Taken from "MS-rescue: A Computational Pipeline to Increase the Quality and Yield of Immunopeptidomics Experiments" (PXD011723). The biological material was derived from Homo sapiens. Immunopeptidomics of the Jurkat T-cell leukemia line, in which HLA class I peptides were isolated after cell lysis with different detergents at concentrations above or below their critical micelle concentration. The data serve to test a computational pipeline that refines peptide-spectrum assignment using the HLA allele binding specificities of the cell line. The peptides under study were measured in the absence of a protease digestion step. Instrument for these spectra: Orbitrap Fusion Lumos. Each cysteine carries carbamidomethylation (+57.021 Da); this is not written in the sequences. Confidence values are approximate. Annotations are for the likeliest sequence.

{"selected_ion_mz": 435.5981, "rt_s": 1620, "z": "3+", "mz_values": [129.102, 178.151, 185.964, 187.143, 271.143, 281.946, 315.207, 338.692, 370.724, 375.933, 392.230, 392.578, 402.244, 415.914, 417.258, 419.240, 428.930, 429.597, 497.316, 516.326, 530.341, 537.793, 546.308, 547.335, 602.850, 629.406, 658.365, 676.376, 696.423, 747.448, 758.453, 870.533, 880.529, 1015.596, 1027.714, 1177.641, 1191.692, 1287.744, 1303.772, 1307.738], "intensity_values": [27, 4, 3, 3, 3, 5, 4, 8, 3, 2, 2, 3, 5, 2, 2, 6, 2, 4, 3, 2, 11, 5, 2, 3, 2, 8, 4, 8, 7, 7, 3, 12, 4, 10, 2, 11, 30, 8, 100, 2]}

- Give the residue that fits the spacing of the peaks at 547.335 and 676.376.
  Difference 129.041, in line with glutamate (E) (residue mass 129.043).

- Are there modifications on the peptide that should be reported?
  No.

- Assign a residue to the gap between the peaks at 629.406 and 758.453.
  Measured gap 129.047 versus residue mass 129.043: a match to glutamate (E).

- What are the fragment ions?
  y3+ +NRL = 402.244, y4+ +K = 530.341, y5+ +V = 629.406, y5++ = 315.207, y6+ +E = 758.453, b3+ +RVY = 419.240, b4+ +K = 547.335, b5+ +E = 676.376, b5++ = 338.692, y6-H2O++ = 370.724, b5-H2O+ = 658.365, prec-H2O+++ = 429.597

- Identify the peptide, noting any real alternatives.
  {"RVYKEVKNRL": "99%"}

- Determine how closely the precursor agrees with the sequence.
  The computed m/z is 435.5981; the error is therefore 0.0 ppm.